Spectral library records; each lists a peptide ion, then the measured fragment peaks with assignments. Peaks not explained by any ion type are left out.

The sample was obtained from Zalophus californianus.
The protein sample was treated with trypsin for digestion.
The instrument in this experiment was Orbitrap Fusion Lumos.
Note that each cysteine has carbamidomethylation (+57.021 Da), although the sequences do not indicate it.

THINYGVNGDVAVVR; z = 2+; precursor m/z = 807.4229
136.076 8 immonium Y
158.093 4 y1-17
175.119 26 y1
211.120 4 a2
221.104 6 b2-18
239.115 100 b2
257.162 4 y2-17
272.127 4 int GDV
278.117 4 int NY
352.200 35 b3
466.245 9 b4
543.366 27 y5
629.311 6 b5
686.333 4 b6
829.462 19 y8
899.448 4 b8
928.534 5 y9
985.553 41 y10
1148.621 26 y11
1245.644 9 y12-17
1262.665 74 y12
1357.725 4 y13-18
1358.721 4 y13-17
1375.751 54 y13
Estimated confidence: 99%

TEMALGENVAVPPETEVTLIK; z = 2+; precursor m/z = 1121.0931
203.104 3 a2
231.098 12 b2
242.149 3 int ALG
268.167 3 int AVP
301.117 5 int GEN
324.156 6 int PPE
362.140 12 b3
400.185 5 int GENV
414.201 3 int LGEN
425.202 4 int PPET
433.177 11 b4
474.329 5 y4
528.255 4 b5-18
546.260 5 b5
554.251 12 int PPETE
603.286 4 b6
653.317 22 int PPETEV
732.333 3 b7
803.496 4 y7
829.345 4 b8-17
839.452 8 y16-18(2+)
846.370 5 b8
914.528 11 y8-18
927.417 3 b9-18
928.426 3 b9-17
945.446 6 b9
1108.624 7 y10-18
1115.551 5 b11
1126.641 100 y10
1225.700 7 y11
1296.750 9 y12
Estimated confidence: 99%

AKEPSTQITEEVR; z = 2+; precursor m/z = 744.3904
157.097 2 int PS-28
175.119 5 y1
183.113 2 b2-17
185.093 2 int PS
200.140 21 b2
214.156 2 int QI-28
230.114 2 int TQ
240.135 8 int KE-18
242.152 1 int QI
258.146 3 int KE
259.093 1 int EE
268.130 3 int PST-18
274.188 7 y2
286.141 14 int PST
311.172 9 b3-18
329.183 25 b3
403.232 4 y3
414.201 4 int PSTQ
479.257 1 y8-18(2+)
527.285 2 int PSTQI
532.275 3 y4
571.292 1 y10-18(2+)
580.304 10 y10(2+)
614.315 1 b6
633.323 17 y5
644.825 1 y11(2+)
708.872 2 y12(2+)
735.390 5 p-18(2+)
746.406 16 y6
857.436 2 y7-17
874.468 11 y7
957.500 1 y8-18
975.514 10 y8
1062.546 14 y9
1141.588 4 y10-18
1159.600 100 y10
1270.632 5 y11-18
1288.641 21 y11
Estimated confidence: 99%